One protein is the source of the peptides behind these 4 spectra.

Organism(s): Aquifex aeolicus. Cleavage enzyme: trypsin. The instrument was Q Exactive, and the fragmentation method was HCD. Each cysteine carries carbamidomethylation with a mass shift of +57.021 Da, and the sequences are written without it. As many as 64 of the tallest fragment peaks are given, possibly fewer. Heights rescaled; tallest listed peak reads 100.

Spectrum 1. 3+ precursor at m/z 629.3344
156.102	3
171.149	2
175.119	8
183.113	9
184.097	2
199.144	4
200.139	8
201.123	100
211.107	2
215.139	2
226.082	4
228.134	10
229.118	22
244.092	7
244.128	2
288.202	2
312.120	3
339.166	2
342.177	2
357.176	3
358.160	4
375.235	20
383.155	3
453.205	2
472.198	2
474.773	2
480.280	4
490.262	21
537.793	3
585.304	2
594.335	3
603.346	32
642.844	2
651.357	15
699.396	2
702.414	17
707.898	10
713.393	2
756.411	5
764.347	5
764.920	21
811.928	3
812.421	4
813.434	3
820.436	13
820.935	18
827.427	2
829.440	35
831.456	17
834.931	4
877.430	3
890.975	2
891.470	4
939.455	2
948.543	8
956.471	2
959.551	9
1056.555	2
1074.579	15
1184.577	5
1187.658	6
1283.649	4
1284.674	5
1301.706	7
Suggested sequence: DLENLNLDKEVLDSIR
Confidence in the match: high
Other candidates: -
Assigned peaks: a2 (201.123); y14++ (829.440); y5 (603.346); b2 (229.118); y13++ (764.920); y4 (490.262); y3 (375.235); y14-NH3++ (820.935); y7 (831.456); y6 (702.414); y9 (1074.579); y11++ (651.357); y14-H2O++ (820.436); internal-NL (228.134); y12++ (707.898); y8 (959.551); y1 (175.119); internal-NL-CO (200.139); internal-EN (244.092); y11 (1301.706); y10 (1187.658); b10 (1184.577); y13-NH3++ (756.411); y11-NH3 (1284.674); b3 (358.160); internal-EN-H2O (226.082); b7 (812.421); y8++ (480.280); b11 (1283.649); internal-LEN (357.176); y10++ (594.335); y9++ (537.793); y11-NH3++ (642.844); internal-LEN-H2O (339.166); b4 (472.198); internal-NLN (342.177); b2-H2O (211.107); y2 (288.202); internal-DK (244.128)

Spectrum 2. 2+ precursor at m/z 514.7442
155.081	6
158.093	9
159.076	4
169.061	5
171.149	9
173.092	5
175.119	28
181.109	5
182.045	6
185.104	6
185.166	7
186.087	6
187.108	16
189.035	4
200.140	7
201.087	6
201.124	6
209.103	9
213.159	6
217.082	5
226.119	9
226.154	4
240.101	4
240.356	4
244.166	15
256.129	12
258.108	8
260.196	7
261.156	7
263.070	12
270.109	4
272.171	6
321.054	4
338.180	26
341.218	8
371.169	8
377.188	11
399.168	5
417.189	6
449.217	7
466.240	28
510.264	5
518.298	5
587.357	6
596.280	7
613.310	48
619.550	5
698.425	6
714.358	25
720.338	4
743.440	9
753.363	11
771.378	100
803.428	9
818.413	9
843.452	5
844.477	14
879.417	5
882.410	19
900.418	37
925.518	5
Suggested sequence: GAEGTFQYR
Confidence in the match: high
Other candidates: -
Assigned peaks: y6 (771.378); y4 (613.310); y7 (900.418); y1 (175.119); y3 (466.240); y2 (338.180); y5 (714.358); y7-H2O (882.410); y6-H2O (753.363); y6-H2O++ (377.188); y1-NH3 (158.093); b3 (258.108); y3-NH3 (449.217); y4-NH3 (596.280); internal-AE (201.087); internal-AE-CO (173.092); internal-GT (159.076); b3-H2O (240.101)

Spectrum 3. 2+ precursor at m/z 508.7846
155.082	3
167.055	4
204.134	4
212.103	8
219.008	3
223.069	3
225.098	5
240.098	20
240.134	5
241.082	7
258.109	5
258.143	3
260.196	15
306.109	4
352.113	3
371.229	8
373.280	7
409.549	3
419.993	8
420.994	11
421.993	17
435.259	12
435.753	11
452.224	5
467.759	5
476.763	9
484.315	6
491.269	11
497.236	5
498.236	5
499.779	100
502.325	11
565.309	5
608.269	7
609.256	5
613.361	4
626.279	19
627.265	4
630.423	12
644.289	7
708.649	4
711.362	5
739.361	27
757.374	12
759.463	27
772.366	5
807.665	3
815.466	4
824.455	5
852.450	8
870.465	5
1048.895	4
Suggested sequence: EQEKEIIK
Confidence in the match: high
Other candidates: -
Assigned peaks: precursor-H2O++ (499.779); y6 (759.463); b6-H2O (739.361); b2-H2O (240.098); b5-H2O (626.279); y2 (260.196); y5 (630.423); y7-H2O++ (435.259); b6 (757.374); y4 (502.325); y7-NH3++ (435.753); b7-H2O (852.450); y6-H2O++ (371.229); y3 (373.280); b5 (644.289); b2-NH3 (241.082); y4-H2O (484.315); b2 (258.109); b7 (870.465); internal-EK-H2O (240.134); b4-H2O (497.236); b5-NH3 (627.265); internal-EK (258.143)

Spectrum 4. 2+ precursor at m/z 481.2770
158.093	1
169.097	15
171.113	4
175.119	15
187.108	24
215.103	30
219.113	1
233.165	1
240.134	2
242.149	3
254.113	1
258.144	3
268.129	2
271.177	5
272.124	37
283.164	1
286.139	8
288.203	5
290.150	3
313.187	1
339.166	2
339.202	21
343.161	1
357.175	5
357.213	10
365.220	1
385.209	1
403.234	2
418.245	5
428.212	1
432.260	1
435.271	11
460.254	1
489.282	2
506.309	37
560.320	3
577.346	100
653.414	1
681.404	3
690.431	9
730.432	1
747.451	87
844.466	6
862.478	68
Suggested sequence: VDGLAAFLR
Confidence in the match: high
Other candidates: -
Assigned peaks: y5 (577.346); y7 (747.451); y8 (862.478); b3 (272.124); y4 (506.309); b2 (215.103); a2 (187.108); y1 (175.119); y3 (435.271); a4 (357.213); y6 (690.431); internal-DGL (286.139); y8-H2O (844.466); internal-DGLA (357.175); y3-NH3 (418.245); y2-NH3 (271.177); y2 (288.203); internal-GL (171.113); internal-GLA (242.149); internal-AAF (290.150); y5-NH3 (560.320); y4-NH3 (489.282); internal-LAAF (403.234); b4 (385.209); internal-GLAA (313.187); y1-NH3 (158.093); b3-H2O (254.113); internal-AF (219.113)

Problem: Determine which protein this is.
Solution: Uncharacterized protein (aq_199, O66578).

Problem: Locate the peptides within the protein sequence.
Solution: DLENLNLDKEVLDSIR (52-67), GAEGTFQYR (180-188), EQEKEIIK (294-301), VDGLAAFLR (396-404).

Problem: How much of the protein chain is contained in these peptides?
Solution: 42 of the 407 residues, or 10%.